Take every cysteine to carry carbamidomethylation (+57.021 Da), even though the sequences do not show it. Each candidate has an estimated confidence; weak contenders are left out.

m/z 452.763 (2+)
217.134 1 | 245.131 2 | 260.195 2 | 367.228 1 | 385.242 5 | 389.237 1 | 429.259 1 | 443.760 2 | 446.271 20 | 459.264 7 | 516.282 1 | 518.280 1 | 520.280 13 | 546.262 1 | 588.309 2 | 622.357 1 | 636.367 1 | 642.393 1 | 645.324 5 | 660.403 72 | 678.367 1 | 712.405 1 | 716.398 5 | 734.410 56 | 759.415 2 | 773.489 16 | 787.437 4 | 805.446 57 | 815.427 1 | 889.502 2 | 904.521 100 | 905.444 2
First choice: VAK(+86.04)MELK
Confidence: probable
Chemical formula: C40H73N9O12S | Calculated monoisotopic mass: 903.5099 Da | Share of listed intensity explained: 39% | Bond coverage: 5 of 6 | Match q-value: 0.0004 | Neutral mass: 903.511 Da | Stretches of unproven order: L6-K7
Peak annotations:
217.134 1 = n/a | 245.131 2 = n/a | 260.195 2 = y2 | 367.228 1 = b3-18 | 385.242 5 = b3 | 389.237 1 = y3 | 429.259 1 = n/a | 443.760 2 = n/a | 446.271 20 = n/a | 459.264 7 = n/a | 516.282 1 = b4 | 518.280 1 = n/a | 520.280 13 = y4 | 546.262 1 = n/a | 588.309 2 = n/a | 622.357 1 = n/a | 636.367 1 = n/a | 642.393 1 = n/a | 645.324 5 = b5 | 660.403 72 = n/a | 678.367 1 = n/a | 712.405 1 = n/a | 716.398 5 = y5-18 | 734.410 56 = y5 | 759.415 2 = n/a | 773.489 16 = n/a | 787.437 4 = y6-18 | 805.446 57 = y6 | 815.427 1 = n/a | 889.502 2 = n/a | 904.521 100 = n/a | 905.444 2 = n/a

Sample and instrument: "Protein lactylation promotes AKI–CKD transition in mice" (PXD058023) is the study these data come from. The sample was obtained from Mus musculus. Sample conditions: material: kidney. The protease used was trypsin. Instrument = timsTOF Pro. Fragments with a clear isotope pattern were recalculated as singly charged ions.